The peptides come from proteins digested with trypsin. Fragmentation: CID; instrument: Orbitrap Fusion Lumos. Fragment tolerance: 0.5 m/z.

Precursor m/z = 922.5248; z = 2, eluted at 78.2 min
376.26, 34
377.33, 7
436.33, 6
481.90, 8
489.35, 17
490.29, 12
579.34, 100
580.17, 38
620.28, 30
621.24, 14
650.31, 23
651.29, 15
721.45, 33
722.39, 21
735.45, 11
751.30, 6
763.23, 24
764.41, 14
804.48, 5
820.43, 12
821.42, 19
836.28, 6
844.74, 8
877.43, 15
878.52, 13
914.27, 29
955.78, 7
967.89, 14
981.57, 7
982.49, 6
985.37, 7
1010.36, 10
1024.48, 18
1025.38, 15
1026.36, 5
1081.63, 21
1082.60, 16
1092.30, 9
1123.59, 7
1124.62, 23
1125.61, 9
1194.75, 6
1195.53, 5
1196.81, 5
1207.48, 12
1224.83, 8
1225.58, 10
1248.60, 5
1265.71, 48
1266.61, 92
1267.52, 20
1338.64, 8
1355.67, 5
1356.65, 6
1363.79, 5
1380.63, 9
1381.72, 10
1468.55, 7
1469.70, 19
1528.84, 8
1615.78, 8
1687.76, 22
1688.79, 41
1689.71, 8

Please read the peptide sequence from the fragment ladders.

The precursor appears at m/z 922.5248 with charge 2+; its neutral mass is 1843.035 Da.

In the y series, reading runs from the C-terminus and begins at water plus a proton (19.018):
y1 376.26: +357.24 = K(+229.16)
y2 489.35: +113.09 = L/I
y3 620.28: +130.93 = M
y4 721.45: +101.17 = T
y5 820.43: +98.98 = V
y7 1081.63: +261.20 = a gap consistent with F + N, or M(+15.99) + N
y8 1194.75: +113.12 = L/I
y9 1265.71: +70.96 = A
y10 1380.63: +114.92 = D
What is left from the last y ion to MH+: 463.41 = a gap, not read here

Reading the b ions from the N-terminus, with a proton (1.007) as the start:
b(n) 579.34: +578.33 = a gap consistent with W + Y, after taking off the terminal +229.16
b(n) 650.31: +70.97 = A
b(n) 877.43: +227.12 = a gap consistent with A + R, or L/I + N, or Q + V
b(n) 1024.48: +147.05 = F
b(n) 1123.59: +99.11 = V
b(n) 1355.67: +232.08 = a gap consistent with C + E, or M + T
Taking water and the last b ion from MH+ leaves 470.36 = a gap consistent with K(+229.16) + L/I

Between the cleavages of b 877.43 and y 1081.63, by the precursor mass: 114.01 = N

The steps fix {463.41}DALNFVTMLK(+229.16), where a mass stands for residues that they leave open. L = Leu or Ile.

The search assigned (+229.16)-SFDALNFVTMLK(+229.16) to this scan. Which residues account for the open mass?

(+229.16)-SF accounts for the 463.41 gap (calc. 463.263).
The whole peptide comes to 1843.032 Da, against 1843.035 measured.

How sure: near certain, 99%
Peak identities: y1 376.26; y1 isotope 377.33; a2 436.33; y2 489.35; b3 579.34; b3 isotope 580.17; y3 620.28; y3 isotope 621.24; b4 650.31; y4 721.45; a5 735.45; y5 820.43; b6 877.43; parent-NH3^2+ 914.27; b7 1024.48; y7 1081.63; y7 isotope 1082.60; b8 1123.59; y8 1194.75; y9 1265.71; b10-NH3 1338.64; b10 1355.67; y10-NH3 1363.79; y10 1380.63; y10 isotope 1381.72